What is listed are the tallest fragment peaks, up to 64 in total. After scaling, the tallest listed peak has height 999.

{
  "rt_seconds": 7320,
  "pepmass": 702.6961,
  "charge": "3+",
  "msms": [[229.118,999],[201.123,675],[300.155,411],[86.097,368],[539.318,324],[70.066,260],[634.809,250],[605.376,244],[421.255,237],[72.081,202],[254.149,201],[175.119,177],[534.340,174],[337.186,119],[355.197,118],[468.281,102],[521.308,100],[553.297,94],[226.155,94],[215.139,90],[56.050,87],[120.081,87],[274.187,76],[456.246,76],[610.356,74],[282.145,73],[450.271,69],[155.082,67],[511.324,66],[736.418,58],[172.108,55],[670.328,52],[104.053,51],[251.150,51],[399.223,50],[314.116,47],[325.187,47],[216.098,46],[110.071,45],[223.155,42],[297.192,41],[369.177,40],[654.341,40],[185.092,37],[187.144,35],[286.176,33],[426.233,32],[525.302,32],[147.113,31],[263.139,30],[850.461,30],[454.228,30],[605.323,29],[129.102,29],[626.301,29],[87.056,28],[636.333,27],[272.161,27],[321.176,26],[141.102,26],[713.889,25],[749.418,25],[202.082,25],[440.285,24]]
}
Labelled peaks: 229.118 is b2; 201.123 is a2; 300.155 is b3; 86.097 is L/I immonium; 539.318 is int PGVTLA; 70.066 is P immonium; 634.809 is y11++; 605.376 is y5; 421.255 is y3; 72.081 is V immonium; 254.149 is int PGV; 175.119 is y1; 534.340 is y4; 355.197 is int PGVT; 468.281 is int PGVTL; 553.297 is b6; 215.139 is int TL; 120.081 is F immonium; 274.187 is y2; 282.145 is b3-H2O; 155.082 is int PG; 736.418 is y6; 670.328 is y12++; 104.053 is M immonium; 325.187 is int APGV; 654.341 is b7; 185.092 is int PS; 187.144 is int TL-CO; 286.176 is int TLA; 426.233 is a5; 525.302 is a6; 850.461 is y7; 454.228 is b5; 626.301 is y11-NH3++; 87.056 is N immonium; 636.333 is b7-H2O; 272.161 is a3; 749.418 is b8-H2O; 202.082 is int SN
Ranking:
1) DIAPGVTLAPSM[Oxidation]SNMALFVR	secure, 99%
Calculated monoisotopic mass: 2105.0649 Da; Precursor error: +0.7 ppm; Matched intensity: 82%; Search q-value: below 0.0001; Source protein: Phosphoketolase (CNAG_06923, J9VR37); Protein positions: 401-420; Residues whose order the peaks leave open: D1-I2, P4-G5, P10-S13

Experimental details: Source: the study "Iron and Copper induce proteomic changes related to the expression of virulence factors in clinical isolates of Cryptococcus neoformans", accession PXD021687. The sample was obtained from Cryptococcus neoformans VNI. Recorded for this sample: strain: clinical isolate 2807 (VNI); material: cytoplasmic protein extract of yeast cells; medium: minimal medium. The digestion used trypsin. Spectra from Q Exactive HF.